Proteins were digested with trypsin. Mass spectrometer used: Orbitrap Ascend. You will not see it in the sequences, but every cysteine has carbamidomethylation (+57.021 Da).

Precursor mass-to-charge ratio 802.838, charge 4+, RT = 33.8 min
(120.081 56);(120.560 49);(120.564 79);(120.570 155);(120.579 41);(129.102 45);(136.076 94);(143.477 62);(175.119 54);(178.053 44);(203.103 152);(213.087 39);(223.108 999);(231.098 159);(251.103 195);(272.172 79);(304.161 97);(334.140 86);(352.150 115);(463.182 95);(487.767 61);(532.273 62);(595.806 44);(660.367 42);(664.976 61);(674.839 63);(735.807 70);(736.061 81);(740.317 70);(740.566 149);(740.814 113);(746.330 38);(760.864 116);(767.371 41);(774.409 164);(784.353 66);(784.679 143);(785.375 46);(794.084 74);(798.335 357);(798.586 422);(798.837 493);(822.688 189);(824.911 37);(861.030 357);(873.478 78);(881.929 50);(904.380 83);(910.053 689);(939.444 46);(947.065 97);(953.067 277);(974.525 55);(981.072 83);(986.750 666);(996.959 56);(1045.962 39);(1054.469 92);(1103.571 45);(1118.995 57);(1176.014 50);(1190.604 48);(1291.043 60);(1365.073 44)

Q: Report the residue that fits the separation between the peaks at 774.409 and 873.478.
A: Gap: 99.069 | Match: valine (V) | Residue mass: 99.068

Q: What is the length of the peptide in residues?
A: 28 residues long.

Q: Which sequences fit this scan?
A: SYTEFDDNEDDDNKGDSASETVNKVEER
How sure: confident

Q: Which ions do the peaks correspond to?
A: 175.12: y1 +R | 304.16: y2 +E | 532.27: y4 +VE | 660.37: y5 +K | 774.41: y6 +N | 873.48: y7 +V | 974.53: y8 +T | 487.77: y8^2 | 1103.57: y9 +E | 1190.60: y10 +S | 595.81: y10^2 | 674.84: y12^2 +SA | 760.86: y14^2 +GD | 824.91: y15^2 +K | 881.93: y16^2 +N | 939.44: y17^2 +D | 996.96: y18^2 +D | 664.98: y18^3 | 1054.47: y19^2 +D | 1119.00: y20^2 +E | 746.33: y20^3 | 1176.01: y21^2 +N | 784.35: y21^3 | 822.69: y22^3 +D | 1291.04: y23^2 +D | 861.03: y23^3 | 910.05: y24^3 +F | 953.07: y25^3 +E | 986.75: y26^3 +T | 740.32: y26^4 | 251.10: b2 +SY | 352.15: b3 +T | 1045.96: y19-NH3^2 | 334.14: b3-H2O | 463.18: b4-H2O | 223.11: a2 | 798.34: precursor-H2O^4 | 798.59: precursor-NH3^4 | 203.10: internal TE-CO | 213.09: internal TE-H2O | 231.10: internal TE | 120.08: immonium F | 136.08: immonium Y | 740.57: y26^4+i | 740.81: y26^4+2i | 798.84: precursor-NH3^4+i